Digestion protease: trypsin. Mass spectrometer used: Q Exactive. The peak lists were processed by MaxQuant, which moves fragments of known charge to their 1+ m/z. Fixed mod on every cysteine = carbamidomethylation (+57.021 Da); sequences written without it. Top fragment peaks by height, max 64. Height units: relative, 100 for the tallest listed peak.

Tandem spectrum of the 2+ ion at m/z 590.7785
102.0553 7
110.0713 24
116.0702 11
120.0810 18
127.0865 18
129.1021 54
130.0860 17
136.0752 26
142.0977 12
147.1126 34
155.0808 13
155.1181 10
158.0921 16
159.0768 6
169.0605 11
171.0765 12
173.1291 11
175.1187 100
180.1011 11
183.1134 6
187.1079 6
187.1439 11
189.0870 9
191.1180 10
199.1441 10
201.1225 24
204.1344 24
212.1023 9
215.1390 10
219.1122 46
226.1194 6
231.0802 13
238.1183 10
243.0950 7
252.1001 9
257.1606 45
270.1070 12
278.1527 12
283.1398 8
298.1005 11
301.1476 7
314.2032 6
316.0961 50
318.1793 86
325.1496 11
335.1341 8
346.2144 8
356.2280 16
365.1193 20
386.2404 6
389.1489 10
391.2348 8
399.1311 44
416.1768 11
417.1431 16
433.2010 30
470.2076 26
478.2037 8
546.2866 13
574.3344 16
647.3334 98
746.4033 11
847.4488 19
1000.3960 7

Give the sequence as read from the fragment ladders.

Precursor record: m/z 590.7785 | charge 2+ | neutral mass 1179.542 Da.

From the C-terminus, the y series, with water plus one proton (19.018) as its origin:
y1 147.1126: +128.0948 = K
y2 204.1344: +57.0218 = G
y3 318.1793: +114.0449 = N
y4 433.2010: +115.0217 = D
y5 546.2866: +113.0856 = L/I
y6 647.3334: +101.0468 = T
y7 746.4033: +99.0699 = V
y8 847.4488: +101.0455 = T
MH+ - last y ion: 333.10 = a gap that could be M(+15.99) + W

What the steps support is <gap 333.10>TVTLDNGK; they leave the rest open. Each L may be isoleucine.

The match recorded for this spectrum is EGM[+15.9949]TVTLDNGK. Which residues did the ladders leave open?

EGM[+15.9949] weighs 333.099, for the gap of 333.10.
The peptide's calculated mass is 1179.544 Da.

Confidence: secure
Peak labels:
102.0553 a1
129.1021 y1-H2O
130.0860 y1-NH3
147.1126 y1
159.0768 a2
169.0605 b2-H2O
187.1079 y2-NH3
204.1344 y2
270.1070 b3-CH4SO
301.1476 y3-NH3
316.0961 b3-H2O
318.1793 y3
416.1768 y4-NH3
417.1431 b4-H2O
433.2010 y4
546.2866 y5
647.3334 y6
746.4033 y7
847.4488 y8